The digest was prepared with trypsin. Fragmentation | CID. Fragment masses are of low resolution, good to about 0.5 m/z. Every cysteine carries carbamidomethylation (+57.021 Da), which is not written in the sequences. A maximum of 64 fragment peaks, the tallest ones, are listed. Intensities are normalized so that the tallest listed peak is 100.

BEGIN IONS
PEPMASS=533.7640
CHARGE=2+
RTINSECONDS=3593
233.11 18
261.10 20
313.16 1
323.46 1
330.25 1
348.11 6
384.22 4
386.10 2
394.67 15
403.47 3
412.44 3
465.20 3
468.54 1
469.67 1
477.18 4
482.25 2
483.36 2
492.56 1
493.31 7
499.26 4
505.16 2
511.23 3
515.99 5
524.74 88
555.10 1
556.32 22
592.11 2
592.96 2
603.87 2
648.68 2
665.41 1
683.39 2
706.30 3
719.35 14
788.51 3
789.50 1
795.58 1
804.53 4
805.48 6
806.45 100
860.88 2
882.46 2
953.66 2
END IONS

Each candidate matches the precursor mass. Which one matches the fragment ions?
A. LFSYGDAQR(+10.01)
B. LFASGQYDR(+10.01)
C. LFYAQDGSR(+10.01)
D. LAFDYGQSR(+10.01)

Final answer: A, LFSYGDAQR(+10.01). The matched b and y ions number 14 for A, 8 for B, 7 for C and 4 for D.

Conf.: confident
Labelled peaks:
| m/z | ion |
|---|---|
| 233.11 | a2 |
| 261.10 | b2 |
| 348.11 | b3 |
| 384.22 | y3 |
| 394.67 | y7-H2O 2+ |
| 477.18 | y8 2+ |
| 493.31 | b4-H2O |
| 499.26 | y4 |
| 511.23 | b4 |
| 524.74 | p-H2O 2+ |
| 556.32 | y5 |
| 719.35 | y6 |
| 788.51 | y7-H2O |
| 789.50 | y7-H2O isotope |
| 806.45 | y7 |